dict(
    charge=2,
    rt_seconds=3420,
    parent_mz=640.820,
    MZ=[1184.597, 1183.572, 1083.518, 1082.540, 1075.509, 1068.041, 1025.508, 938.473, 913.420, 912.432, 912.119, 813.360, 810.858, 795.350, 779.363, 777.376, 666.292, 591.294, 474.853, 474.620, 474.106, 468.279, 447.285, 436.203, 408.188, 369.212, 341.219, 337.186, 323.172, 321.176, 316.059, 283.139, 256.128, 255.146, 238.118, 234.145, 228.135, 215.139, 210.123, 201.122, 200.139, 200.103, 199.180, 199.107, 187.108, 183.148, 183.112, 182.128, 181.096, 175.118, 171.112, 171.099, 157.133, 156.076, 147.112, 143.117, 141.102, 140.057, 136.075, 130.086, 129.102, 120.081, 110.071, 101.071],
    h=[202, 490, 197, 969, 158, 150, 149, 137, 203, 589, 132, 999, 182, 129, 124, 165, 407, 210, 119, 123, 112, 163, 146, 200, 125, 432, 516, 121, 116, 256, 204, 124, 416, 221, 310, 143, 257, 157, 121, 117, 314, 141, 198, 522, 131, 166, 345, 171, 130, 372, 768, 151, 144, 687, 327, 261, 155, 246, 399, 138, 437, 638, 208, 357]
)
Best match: PTGLVFTEDSSK
Match confidence: very strong, 99%
Chemical formula: C56H89N13O21
Monoisotopic mass: 1279.6296 Da
Explained intensity: 54%
Bond coverage: 10 of 11
Annotated peaks:
Imm-F 120.081
y1-18 129.102
y1-17 130.086
y1 147.112
a2 171.112
b2-18 181.096
b2 199.107
a3 228.135
y2 234.145
b3-18 238.118
b3 256.128
y3 321.176
a4 341.219
b4 369.212
y4 436.203
b5 468.279
y6 666.292
y7-18 795.350
y7 813.360
y8 912.432
y9 1025.508
y10 1082.540
y11 1183.572

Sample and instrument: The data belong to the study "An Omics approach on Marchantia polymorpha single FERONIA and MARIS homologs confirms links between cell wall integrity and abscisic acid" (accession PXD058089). The sample was prepared from Marchantia polymorpha. Sample details: run type: fraction series; material: thallus with rhizoids; pooled conditions: Tak-1, Tak-2, Mpfer-1, Mpmri-1; extract: strong cation exchange fractionation; fraction: SCX fraction 6. The peptides result from digestion with trypsin. How were the spectra acquired? On Q Exactive Plus, using HCD.